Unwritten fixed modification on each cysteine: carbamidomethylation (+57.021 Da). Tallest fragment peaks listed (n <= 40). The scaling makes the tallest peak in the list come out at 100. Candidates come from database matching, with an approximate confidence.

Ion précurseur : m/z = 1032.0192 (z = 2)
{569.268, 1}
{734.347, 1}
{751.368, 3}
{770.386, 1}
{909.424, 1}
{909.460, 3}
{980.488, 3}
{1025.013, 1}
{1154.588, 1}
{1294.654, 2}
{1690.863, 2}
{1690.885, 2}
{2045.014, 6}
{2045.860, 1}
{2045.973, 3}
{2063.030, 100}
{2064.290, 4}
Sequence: SGNNPVTVGSGIAPAVDNHTR
ID confidence: probable, 90%
PTMs: none
Cleavages seen: 5 of 20
Residues the ladder does not order: S1-N4, P5-V6, T7-V8, G9-I12, P14-R21
Fragment assignments: parent+ = 2063.030; y8+ = 909.460; y9+ = 980.488; b8-H2O+ = 751.368; y13+ = 1294.654; y17+ = 1690.885; b6+ = 569.268; b13+ = 1154.588

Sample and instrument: Enzymatic digestion was performed using trypsin. Instrument and fragmentation method: autoflex, CID.